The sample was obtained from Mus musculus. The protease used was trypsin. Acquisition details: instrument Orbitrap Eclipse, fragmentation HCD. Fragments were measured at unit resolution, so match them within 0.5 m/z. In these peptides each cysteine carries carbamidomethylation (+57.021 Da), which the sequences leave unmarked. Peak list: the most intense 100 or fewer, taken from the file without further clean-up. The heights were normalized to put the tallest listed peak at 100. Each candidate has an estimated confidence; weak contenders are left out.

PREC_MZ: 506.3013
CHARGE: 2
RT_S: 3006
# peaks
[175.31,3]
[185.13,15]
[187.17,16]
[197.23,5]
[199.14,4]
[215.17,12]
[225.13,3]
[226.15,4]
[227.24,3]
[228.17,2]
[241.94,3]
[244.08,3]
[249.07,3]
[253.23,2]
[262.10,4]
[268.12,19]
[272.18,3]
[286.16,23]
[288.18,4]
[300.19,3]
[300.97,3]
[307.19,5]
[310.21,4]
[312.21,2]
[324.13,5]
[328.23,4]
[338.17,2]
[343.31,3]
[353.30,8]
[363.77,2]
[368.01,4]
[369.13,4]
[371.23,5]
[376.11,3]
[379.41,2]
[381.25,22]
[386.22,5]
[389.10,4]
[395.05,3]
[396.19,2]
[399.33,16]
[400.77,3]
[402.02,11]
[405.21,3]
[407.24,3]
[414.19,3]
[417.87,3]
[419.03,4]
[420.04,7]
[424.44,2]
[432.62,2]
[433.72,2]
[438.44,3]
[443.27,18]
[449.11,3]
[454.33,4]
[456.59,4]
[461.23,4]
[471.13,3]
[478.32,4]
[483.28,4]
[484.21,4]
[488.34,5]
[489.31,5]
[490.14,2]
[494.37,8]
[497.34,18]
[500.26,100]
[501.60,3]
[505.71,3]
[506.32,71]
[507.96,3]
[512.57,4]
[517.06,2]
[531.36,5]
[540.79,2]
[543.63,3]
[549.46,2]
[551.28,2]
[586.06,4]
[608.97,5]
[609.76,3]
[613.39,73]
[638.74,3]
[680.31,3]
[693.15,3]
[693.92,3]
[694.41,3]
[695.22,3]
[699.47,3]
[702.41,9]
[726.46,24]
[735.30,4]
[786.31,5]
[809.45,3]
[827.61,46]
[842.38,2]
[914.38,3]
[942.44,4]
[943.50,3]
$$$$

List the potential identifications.
  ALTLLGGPNR, 0.99

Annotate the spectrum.
185.13 -> b2; 268.12 -> b3-H2O; 272.18 -> y2-NH3; 286.16 -> b3; 381.25 -> b4-H2O; 386.22 -> y3; 399.33 -> b4; 443.27 -> y4; 483.28 -> y5-NH3; 494.37 -> b5-H2O; 497.34 -> precursor-H2O^2; 500.26 -> y5; 613.39 -> y6; 726.46 -> y7; 827.61 -> y8

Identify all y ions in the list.
y3, y4, y5, y6, y7 and y8.